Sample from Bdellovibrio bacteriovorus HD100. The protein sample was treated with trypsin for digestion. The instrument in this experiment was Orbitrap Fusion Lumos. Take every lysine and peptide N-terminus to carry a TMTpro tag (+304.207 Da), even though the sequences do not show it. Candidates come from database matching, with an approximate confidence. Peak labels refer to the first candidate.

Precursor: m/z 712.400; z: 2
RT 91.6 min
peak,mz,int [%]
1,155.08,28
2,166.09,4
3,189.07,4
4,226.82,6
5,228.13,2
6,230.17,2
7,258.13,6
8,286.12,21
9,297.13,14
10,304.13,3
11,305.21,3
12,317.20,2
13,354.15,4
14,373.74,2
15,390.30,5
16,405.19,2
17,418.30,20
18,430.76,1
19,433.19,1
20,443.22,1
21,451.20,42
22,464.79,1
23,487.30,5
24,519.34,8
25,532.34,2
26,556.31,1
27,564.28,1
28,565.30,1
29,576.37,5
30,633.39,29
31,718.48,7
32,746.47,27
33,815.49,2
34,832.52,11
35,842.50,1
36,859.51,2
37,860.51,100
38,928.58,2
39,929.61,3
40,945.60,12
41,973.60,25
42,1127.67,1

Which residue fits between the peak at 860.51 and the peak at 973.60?
For a gap of 113.09, the match is leucine or isoleucine (L/I), with residue mass 113.08.

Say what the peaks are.
- 166.09: y(1)
- 297.13: y(2)
- 354.15: y(3)
- 451.20: y(4)
- 564.28: y(5)
- 418.30: b(1)
- 519.34: b(2)
- 576.37: b(3)
- 633.39: b(4)
- 746.47: b(5)
- 860.51: b(6)
- 973.60: b(7)
- 1127.67: b(9)
- 433.19: y(4)-H2O
- 842.50: b(6)-H2O
- 390.30: a(1)
- 718.48: a(5)
- 832.52: a(6)
- 945.60: a(7)
- 155.08: PG internal
- 189.07: GM internal
- 228.13: LN internal
- 286.12: PGM internal
- 305.21: cleaved tag

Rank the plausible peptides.
ITGGLNIPGMF
Conf.: 0.99
Lower-ranked matches: none

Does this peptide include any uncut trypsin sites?
No missed sites.

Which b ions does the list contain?
b1, b2, b3, b4, b5, b6, b7 and b9.